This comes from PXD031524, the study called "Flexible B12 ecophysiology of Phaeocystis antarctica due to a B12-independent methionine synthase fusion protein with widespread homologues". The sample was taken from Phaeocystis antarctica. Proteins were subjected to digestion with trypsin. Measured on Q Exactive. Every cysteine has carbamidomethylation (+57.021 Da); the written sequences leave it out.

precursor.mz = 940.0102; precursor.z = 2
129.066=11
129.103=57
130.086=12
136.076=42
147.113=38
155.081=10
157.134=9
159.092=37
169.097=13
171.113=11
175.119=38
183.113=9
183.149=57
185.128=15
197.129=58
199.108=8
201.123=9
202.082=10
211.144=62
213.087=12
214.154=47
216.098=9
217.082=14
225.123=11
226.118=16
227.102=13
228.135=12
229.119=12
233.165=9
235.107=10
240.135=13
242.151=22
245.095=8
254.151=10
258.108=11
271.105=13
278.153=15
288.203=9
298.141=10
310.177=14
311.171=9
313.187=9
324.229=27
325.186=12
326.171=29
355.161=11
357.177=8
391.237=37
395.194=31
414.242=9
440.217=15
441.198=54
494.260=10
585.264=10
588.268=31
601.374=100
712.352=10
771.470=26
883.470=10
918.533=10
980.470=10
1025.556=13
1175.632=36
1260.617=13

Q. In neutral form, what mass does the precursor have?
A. 1878.006 Da, obtained as 2 × (m/z − 1.00728).

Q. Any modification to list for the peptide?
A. No, there is none to report.

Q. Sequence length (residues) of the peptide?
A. Length: 16 residues.

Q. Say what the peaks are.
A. 147.11 -> y1, 278.15 -> y2, 391.24 -> y3, 601.37 -> y5, 771.47 -> y7, 918.53 -> y8, 1175.63 -> y10, 242.15 -> b2, 129.10 -> y1-H2O, 130.09 -> y1-NH3, 225.12 -> b2-NH3, 325.19 -> b3-H2O, 326.17 -> b3-NH3, 440.22 -> b4-H2O, 441.20 -> b4-NH3, 588.27 -> b5-NH3, 1260.62 -> b11-H2O, 214.15 -> a2, 324.23 -> internal LPI, 357.18 -> internal VEQ

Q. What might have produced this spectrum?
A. QLTDFVEQFGLPIIMK 99%

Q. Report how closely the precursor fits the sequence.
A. From the calculated m/z, 940.0053, an error of +5.2 ppm follows.

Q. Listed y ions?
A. y1, y2, y3, y5, y7, y8 and y10.